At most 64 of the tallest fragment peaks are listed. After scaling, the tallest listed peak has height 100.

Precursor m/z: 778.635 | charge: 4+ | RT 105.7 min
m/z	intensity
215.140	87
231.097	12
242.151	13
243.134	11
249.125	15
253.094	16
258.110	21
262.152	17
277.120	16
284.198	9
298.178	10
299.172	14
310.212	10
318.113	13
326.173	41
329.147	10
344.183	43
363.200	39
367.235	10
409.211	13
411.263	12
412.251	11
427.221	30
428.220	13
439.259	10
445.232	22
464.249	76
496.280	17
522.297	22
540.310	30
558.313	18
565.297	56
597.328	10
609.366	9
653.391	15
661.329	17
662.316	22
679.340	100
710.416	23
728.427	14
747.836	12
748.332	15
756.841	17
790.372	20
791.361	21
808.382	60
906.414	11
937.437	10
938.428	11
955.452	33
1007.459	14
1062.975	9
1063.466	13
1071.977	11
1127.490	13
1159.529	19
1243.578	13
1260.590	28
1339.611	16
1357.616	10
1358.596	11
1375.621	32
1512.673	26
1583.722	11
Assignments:
* 262.152 = y_2 +SR
* 363.200 = y_3 +T
* 464.249 = y_4 +T
* 565.297 = y_5 +T
* 679.340 = y_6 +N
* 808.382 = y_7 +E
* 955.452 = y_8 +F
* 1260.590 = y_11 +TGF
* 1375.621 = y_12 +D
* 1512.673 = y_13 +H
* 756.841 = y_13^2
* 1583.722 = y_14 +A
* 906.414 = y_16^2 +DL
* 1007.459 = y_18^2 +AM
* 1071.977 = y_19^2 +E
* 215.140 = b_2 +TL
* 344.183 = b_3 +E
* 445.232 = b_4 +T
* 558.313 = b_5 +L
* 728.427 = b_7 +LG
* 661.329 = y_6-H2O
* 662.316 = y_6-NH3
* 790.372 = y_7-H2O
* 791.361 = y_7-NH3
* 937.437 = y_8-H2O
* 938.428 = y_8-NH3
* 1357.616 = y_12-H2O
* 1358.596 = y_12-NH3
* 747.836 = y_13-H2O^2
* 748.332 = y_13-NH3^2
* 1062.975 = y_19-H2O^2
* 1063.466 = y_19-NH3^2
* 1127.490 = y_20-NH3^2
* 326.173 = b_3-H2O
* 427.221 = b_4-H2O
* 540.310 = b_5-H2O
* 653.391 = b_6-H2O
* 710.416 = b_7-H2O
* 231.097 = int ET
* 242.151 = int LQ
* 243.134 = int LE
* 249.125 = int FE-CO
* 253.094 = int HD
* 258.110 = int QE
* 277.120 = int FE
* 284.198 = int LLG
* 299.172 = int GLQ
* 318.113 = int AMD
* 329.147 = int QEA
Putative IDs:
1. TLETLLGLQEAMDLAHDTGFFENTTTSR | secure
Source protein: SHSP domain-containing protein (kuste3991, Q1Q419)
Species: Kuenenia stuttgartiensis
Stretches of unproven order: T1-L2, L6-G7, L8-Q9, A11-M12, D13-L14, T18-F20, S27-R28

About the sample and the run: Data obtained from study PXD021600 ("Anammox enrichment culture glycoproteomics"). The study's record names Candidatus Kuenenia stuttgartensis and Candidatus Brocadia sapporoensis. Recorded for this sample: material: enrichment culture biomass. Cleaved with trypsin. Fragment spectra were generated by HCD and measured on Q Exactive.